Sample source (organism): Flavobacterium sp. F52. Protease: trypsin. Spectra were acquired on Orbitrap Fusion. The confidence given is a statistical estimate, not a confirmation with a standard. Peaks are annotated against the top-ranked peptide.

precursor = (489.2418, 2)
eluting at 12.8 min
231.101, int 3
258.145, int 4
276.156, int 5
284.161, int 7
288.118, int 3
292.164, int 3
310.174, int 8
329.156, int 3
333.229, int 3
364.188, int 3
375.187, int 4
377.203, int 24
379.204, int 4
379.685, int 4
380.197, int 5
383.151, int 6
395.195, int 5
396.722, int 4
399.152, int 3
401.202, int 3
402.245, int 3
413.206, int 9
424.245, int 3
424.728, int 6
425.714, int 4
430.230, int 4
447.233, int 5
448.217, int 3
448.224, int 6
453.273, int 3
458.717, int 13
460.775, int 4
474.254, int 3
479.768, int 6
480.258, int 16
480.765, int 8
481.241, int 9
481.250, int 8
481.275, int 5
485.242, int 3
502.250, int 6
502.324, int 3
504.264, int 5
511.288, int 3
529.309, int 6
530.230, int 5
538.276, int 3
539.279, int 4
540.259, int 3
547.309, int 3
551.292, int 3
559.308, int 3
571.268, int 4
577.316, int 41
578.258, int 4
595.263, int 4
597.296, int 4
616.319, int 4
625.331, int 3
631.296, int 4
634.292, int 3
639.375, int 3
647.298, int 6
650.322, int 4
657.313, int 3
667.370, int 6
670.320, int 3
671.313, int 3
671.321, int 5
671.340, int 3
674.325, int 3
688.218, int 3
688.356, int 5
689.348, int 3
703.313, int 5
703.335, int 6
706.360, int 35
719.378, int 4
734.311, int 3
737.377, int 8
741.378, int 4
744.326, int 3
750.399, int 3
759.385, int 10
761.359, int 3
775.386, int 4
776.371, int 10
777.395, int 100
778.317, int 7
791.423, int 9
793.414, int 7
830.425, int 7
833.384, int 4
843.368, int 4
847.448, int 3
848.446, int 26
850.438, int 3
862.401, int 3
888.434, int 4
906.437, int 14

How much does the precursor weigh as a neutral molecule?
M = (m/z − 1.00728) × 2 = 976.469 Da.

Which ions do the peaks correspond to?
mz,ion
258.145,y2-H2O
276.156,y2
288.118,int. AES
377.203,y3
380.197,y7-H2O 2+
383.151,b4-H2O
401.202,int. AESL
559.308,y5-H2O
577.316,y5
688.356,y6-H2O
706.360,y6
759.385,y7-H2O
777.395,y7
888.434,y8-H2O
906.437,y8

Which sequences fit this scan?
1. AEAESLTEK [0.99]

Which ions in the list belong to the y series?
y2, y3, y5, y6, y7 and y8.